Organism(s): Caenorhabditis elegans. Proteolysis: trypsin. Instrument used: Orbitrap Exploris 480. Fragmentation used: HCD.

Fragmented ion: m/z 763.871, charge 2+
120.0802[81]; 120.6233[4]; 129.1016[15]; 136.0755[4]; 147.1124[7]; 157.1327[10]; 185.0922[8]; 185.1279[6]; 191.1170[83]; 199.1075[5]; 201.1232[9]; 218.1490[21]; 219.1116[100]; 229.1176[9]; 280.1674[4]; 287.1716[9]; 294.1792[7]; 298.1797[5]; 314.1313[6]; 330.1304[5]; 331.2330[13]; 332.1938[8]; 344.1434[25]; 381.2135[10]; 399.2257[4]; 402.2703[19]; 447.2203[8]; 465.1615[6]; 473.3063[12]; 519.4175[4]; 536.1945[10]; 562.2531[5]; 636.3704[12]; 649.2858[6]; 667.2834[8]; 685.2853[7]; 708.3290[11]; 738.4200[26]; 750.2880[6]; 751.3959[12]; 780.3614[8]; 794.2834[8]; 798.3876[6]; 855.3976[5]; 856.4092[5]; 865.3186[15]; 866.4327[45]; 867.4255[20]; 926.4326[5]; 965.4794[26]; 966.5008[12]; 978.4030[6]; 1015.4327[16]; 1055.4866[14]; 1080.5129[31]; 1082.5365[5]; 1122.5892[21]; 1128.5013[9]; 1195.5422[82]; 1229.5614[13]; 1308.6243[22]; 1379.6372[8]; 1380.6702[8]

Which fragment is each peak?
mz,ion
147.11,y1 +K
218.15,y2 +A
331.23,y3 +I
402.27,y4 +A
473.31,y5 +A
636.37,y6 +Y
751.40,y7 +D
866.43,y8 +D
965.48,y9 +V
1080.51,y10 +D
1195.54,y11 +D
1308.62,y12 +I
219.11,b2 +FA
332.19,b3 +I
447.22,b4 +D
562.25,b5 +D
129.10,y1-H2O
201.12,y2-NH3
191.12,a2
157.13,internal AI-CO
185.13,internal AI
229.12,internal ID
330.13,internal DDV
344.14,internal IDD
465.16,internal DDYA
120.08,imm(F)
136.08,imm(Y)

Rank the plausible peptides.
FAIDDVDDYAAIAK 99%

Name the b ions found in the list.
b2, b3, b4 and b5.

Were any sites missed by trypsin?
No missed cleavages.

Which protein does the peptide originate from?
STE20-related kinase adapter protein strd-1 (strd-1, G5ECN5), residues 84 to 97.

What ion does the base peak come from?
At m/z 219.1116 the ion is b2, which denotes the first 2 residues (FA), charge 1+.